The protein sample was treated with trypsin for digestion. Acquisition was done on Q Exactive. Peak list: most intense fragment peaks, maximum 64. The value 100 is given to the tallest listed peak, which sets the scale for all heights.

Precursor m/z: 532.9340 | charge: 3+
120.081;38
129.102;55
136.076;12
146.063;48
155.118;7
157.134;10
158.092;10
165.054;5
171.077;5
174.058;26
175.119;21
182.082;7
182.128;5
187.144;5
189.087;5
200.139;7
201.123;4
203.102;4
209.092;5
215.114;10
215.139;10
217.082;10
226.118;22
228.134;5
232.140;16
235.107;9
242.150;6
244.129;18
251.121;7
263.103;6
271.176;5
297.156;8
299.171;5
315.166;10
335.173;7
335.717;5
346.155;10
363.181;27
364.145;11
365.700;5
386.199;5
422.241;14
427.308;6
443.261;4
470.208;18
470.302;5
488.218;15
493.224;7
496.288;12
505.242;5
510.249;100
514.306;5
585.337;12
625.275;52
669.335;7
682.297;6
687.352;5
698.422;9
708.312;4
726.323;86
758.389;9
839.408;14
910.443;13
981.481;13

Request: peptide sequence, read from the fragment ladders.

The 3+ precursor ion, m/z 532.9340, has neutral mass 1595.780 Da.

y ions in order from the C-terminus, measured from water plus a proton (19.018):
y1 175.119: +156.101 = R
y2 232.140: +57.021 = G
y3 363.181: +131.041 = M
y4 510.249: +147.068 = F
y5 625.275: +115.026 = D
y6 726.323: +101.048 = T
y7 839.408: +113.085 = L/I
y8 910.443: +71.035 = A
y9 981.481: +71.038 = A
From the last y ion up to MH+: 615.31 = a stretch that the mass alone does not identify

The b ladder begins at 1.007 (a proton) and is read from the N-terminus:
b1 174.058: +173.051 = M with the terminal +42.01
b 488.218: +314.160 = possibly K + W
b 687.352: +199.134 = possibly A + K
b 758.389: +71.037 = A

b 488.218 plus y 981.481 differs from the neutral mass plus two protons by 128.10 = K

The steps fix [Acetyl]-M[gap 314.160]KAALTDFMGR, where a mass stands for residues that they leave open. Any L could be I.

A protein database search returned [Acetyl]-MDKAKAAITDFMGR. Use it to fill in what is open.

314.160 Da is DKA, whose residues add up to 314.159.
Peptide mass: 1595.780 Da (calculated).

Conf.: confident
Labelled peaks: y1 at 175.119, y2 at 232.140, y3 at 363.181, y4 at 510.249, y5 at 625.275, y6 at 726.323, y7 at 839.408, y8 at 910.443, y9 at 981.481, b1 at 174.058, b3^2 at 209.092, b4 at 488.218, b6 at 687.352, b7 at 758.389, y1-NH3 at 158.092, y2-NH3 at 215.114, y3-NH3 at 346.155, y4-NH3 at 493.224, y6-H2O at 708.312, b4-H2O at 470.208, b6-H2O at 669.335, b6-H2O^2 at 335.173, a1 at 146.063, internal IT-CO at 187.144, internal TD-CO at 189.087, internal KA at 200.139, internal IT at 215.139, internal TD at 217.082, internal DF-CO at 235.107, internal DK at 244.129, internal DF at 263.103, internal AKA at 271.176, internal DKA at 315.166, internal DKAK at 443.261, imm(F) at 120.081